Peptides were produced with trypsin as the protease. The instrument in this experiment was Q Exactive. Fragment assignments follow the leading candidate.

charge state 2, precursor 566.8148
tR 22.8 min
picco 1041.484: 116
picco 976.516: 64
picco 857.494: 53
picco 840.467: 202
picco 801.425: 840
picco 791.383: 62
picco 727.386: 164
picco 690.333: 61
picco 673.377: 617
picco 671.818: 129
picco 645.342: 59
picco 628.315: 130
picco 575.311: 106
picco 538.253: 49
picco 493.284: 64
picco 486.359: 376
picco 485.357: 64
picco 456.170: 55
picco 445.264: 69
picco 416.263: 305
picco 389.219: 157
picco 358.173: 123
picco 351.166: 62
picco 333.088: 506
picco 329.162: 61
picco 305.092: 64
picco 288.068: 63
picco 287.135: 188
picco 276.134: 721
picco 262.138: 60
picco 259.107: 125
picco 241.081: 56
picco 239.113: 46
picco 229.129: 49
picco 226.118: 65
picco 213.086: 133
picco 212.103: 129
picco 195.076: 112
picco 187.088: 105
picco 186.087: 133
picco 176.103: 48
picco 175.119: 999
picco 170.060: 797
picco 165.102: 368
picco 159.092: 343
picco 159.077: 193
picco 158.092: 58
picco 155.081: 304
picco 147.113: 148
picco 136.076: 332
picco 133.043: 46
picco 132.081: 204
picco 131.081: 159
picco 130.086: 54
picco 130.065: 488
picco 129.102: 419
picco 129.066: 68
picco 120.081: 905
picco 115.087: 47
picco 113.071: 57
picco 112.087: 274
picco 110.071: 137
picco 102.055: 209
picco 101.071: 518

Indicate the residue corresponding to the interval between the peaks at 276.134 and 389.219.
For a gap of 113.085, the match is leucine or isoleucine (L/I), with residue mass 113.084.

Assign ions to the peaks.
* 101.071 = imm. Q
* 102.055 = imm. E
* 112.087 = imm. R-NH3
* 120.081 = imm. F
* 158.092 = y1-NH3
* 175.119 = y1
* 259.107 = b2-NH3
* 276.134 = b2
* 389.219 = b3
* 445.264 = y3
* 493.284 = y8++
* 628.315 = y5-NH3
* 645.342 = y5
* 727.386 = y6-NH3
* 840.467 = y7-NH3
* 857.494 = y7

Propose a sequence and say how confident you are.
FQLVAENRR
P(correct): 99%
Other possibilities: none in contention